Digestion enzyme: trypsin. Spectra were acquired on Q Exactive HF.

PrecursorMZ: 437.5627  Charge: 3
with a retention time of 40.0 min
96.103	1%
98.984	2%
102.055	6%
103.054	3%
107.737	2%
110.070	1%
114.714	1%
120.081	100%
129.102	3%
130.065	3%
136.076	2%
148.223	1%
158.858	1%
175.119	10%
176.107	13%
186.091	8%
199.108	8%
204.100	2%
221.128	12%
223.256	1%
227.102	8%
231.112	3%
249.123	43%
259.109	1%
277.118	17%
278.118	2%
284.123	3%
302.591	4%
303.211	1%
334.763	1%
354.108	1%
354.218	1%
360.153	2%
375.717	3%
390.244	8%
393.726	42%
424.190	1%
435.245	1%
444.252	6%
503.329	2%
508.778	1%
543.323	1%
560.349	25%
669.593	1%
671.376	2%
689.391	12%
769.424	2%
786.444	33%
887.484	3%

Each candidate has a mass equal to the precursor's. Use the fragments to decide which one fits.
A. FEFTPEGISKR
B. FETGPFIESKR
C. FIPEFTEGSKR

A, namely FEFTPEGISKR. Matches among the b and y ions: 12 for A, 4 for B and 3 for C.

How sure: firm
Ions assigned: immonium F at 120.081, a2+ at 249.123, y7++ at 393.726, y7+ at 786.444, y5+ at 560.349, b2+ at 277.118, y6+ at 689.391, y1+ at 175.119, y3+ at 390.244, int TP at 199.108, int PE at 227.102, y8++ at 444.252, immonium E at 102.055, int PEG at 284.123, y8+ at 887.484, y6-H2O+ at 671.376, y4+ at 503.329, y7-NH3+ at 769.424, y5-NH3+ at 543.323, y2+ at 303.211, y8-H2O++ at 435.245, b2-H2O+ at 259.109, y9-H2O++ at 508.778, b3+ at 424.190